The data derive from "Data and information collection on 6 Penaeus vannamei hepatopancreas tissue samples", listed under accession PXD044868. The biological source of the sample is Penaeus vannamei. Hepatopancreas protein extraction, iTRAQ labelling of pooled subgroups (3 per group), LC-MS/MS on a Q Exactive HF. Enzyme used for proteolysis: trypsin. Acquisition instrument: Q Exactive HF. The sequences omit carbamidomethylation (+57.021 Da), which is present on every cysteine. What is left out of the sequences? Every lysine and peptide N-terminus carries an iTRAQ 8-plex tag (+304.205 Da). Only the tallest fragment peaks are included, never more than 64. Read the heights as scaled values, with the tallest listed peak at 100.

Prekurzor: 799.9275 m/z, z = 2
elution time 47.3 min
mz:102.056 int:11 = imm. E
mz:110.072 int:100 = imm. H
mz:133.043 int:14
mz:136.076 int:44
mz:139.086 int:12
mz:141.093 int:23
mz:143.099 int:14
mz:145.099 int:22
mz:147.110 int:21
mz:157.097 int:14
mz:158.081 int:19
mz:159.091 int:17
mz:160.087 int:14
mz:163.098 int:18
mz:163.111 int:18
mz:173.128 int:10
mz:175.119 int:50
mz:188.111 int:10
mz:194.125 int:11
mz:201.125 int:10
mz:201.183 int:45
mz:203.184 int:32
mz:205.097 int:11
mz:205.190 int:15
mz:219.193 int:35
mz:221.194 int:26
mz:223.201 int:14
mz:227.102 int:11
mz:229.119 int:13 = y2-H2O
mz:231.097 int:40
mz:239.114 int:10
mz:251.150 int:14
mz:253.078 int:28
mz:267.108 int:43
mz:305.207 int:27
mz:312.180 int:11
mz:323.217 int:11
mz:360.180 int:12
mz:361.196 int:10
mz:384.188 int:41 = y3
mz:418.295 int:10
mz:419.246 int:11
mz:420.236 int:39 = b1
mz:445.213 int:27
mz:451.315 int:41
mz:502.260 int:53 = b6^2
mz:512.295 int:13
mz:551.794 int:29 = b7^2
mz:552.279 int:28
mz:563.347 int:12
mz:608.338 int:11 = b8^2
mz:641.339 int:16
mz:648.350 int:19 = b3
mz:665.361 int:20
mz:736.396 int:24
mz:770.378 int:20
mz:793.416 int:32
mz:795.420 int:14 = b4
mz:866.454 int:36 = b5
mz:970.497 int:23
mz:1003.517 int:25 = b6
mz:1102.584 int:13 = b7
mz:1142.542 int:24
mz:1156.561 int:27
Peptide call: DIDFAHVIHEV, 0.99
PTMs: only the fixed ones; Molecular formula: C66[13C]7H111N18[15N]O21; Monoisotopic mass: 1597.8407 Da; Precursor mass error: -0.2 ppm; Backbone bonds with an ion: 7 of 10; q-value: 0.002; From protein: Endoplasmic reticulum-Golgi intermediate compartment protein 1 (C7M84_014981, A0A423SS11); Protein positions: 144-154; Measured neutral mass: 1597.840 Da; Peptide ends: one end was not made by the enzyme; Residues whose order the peaks leave open: I2-D3, H9-V11